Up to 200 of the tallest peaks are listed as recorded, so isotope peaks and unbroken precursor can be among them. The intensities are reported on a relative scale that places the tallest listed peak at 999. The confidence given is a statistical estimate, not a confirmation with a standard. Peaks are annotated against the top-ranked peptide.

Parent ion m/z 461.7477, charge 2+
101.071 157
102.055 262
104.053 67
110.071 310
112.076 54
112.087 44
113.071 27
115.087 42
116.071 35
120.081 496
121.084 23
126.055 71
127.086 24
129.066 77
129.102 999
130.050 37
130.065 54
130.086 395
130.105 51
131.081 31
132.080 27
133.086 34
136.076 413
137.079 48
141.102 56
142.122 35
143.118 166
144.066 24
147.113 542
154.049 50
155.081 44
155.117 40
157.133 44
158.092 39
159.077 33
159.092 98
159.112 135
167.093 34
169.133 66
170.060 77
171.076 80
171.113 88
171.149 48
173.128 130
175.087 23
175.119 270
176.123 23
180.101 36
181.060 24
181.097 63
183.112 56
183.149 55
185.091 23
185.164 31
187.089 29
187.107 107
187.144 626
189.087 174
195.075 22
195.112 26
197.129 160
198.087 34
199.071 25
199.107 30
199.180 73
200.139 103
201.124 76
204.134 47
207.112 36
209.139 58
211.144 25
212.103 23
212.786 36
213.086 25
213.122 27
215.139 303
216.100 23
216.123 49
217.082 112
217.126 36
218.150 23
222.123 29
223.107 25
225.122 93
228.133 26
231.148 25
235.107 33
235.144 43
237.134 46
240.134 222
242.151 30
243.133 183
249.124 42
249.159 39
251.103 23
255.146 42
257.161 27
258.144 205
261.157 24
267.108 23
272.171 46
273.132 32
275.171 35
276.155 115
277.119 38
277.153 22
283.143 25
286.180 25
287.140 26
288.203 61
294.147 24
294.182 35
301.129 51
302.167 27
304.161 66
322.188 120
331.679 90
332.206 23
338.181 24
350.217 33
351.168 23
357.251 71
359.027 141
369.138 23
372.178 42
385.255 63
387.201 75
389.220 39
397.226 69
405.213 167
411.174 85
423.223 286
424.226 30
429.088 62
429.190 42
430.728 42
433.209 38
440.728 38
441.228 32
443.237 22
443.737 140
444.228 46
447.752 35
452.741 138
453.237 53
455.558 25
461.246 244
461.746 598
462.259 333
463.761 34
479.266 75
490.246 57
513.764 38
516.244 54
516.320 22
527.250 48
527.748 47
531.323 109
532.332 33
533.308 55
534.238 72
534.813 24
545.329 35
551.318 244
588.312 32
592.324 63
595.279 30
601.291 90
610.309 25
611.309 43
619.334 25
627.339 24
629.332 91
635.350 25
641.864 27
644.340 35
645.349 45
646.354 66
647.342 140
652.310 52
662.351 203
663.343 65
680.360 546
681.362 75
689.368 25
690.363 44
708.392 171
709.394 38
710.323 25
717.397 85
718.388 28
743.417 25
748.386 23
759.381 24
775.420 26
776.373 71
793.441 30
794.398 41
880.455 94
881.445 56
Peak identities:
  147.11 y1
  276.16 y2
  423.22 y3
  551.32 y4
  680.36 y5
  793.44 y6
  397.23 y6(2+)
  130.05 b1
  243.13 b2
  372.18 b3
  647.34 b5
  129.10 y1-H2O
  130.09 y1-NH3
  258.14 y2-H2O
  405.21 y3-H2O
  533.31 y4-H2O
  662.35 y5-H2O
  331.68 y5-H2O(2+)
  225.12 b2-H2O
  629.33 b5-H2O
  102.06 a1
  215.14 a2
  452.74 parent-H2O(2+)
  453.24 parent-NH3(2+)
  461.75 parent(2+)
  120.08 Imm-F
  121.08 Imm-F M+1
  424.23 y3 M+1
  681.36 y5 M+1
Sequence: (+27.99)-TIEKFEK - more likely than not, 75%; else T(+27.99)IEKFEK - less likely, 10%
Neutral mass: 921.481 Da

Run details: The sample material stems from Mus musculus. Conditions of this sample: genotype: wild type; material: bladder; extract: integral membrane fraction (carbonate-extracted); time: adult. Digestion enzyme: trypsin.